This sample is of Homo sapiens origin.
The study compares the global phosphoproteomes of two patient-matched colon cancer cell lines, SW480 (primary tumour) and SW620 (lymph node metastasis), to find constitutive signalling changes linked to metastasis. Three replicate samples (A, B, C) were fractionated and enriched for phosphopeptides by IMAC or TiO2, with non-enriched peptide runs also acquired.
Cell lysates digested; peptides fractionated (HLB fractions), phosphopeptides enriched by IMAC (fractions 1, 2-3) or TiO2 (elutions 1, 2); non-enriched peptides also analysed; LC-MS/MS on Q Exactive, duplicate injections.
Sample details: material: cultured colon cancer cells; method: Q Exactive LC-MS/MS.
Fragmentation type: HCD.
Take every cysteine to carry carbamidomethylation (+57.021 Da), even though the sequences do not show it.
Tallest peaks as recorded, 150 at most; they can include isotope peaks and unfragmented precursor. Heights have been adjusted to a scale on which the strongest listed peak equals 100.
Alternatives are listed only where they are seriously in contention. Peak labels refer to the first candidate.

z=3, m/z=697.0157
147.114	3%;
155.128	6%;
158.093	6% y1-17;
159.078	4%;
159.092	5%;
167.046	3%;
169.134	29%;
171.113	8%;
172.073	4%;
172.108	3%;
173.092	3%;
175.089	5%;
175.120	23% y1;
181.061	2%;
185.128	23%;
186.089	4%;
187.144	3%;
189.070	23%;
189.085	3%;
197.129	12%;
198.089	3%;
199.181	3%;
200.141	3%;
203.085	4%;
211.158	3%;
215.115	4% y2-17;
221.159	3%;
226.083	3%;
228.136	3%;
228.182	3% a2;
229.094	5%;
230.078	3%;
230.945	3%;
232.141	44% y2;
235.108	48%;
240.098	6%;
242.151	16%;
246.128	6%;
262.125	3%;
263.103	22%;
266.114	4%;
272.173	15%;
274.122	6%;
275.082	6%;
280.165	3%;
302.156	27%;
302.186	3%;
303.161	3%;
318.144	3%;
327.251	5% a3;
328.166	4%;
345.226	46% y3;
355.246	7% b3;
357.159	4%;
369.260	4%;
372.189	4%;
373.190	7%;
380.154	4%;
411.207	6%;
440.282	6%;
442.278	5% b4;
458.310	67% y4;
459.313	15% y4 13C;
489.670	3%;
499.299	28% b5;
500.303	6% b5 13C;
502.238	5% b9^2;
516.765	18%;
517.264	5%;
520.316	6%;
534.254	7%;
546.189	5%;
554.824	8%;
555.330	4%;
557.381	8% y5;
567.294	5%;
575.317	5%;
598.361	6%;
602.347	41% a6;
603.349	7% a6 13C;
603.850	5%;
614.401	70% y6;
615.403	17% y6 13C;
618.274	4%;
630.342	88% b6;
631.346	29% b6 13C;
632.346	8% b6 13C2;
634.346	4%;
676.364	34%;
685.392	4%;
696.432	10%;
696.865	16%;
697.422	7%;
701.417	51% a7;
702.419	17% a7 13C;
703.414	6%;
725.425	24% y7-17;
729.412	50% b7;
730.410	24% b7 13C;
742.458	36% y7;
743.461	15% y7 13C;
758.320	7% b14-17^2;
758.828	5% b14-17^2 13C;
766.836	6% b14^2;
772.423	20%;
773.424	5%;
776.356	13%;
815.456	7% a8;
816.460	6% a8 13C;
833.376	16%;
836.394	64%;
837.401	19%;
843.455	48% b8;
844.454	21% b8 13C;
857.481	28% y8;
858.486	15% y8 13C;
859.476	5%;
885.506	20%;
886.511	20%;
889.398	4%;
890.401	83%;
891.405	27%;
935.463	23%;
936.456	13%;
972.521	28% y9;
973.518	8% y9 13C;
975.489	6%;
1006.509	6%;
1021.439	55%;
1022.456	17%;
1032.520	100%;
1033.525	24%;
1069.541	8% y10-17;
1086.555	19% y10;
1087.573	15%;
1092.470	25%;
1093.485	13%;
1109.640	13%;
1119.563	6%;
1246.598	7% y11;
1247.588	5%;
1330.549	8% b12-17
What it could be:
1. RVVSGMVNCNDDQGVLLGR: 99%
Mass error: +2.3 ppm
Neutral mass: 2088.025 Da
Residues the ladder does not order: R1-V3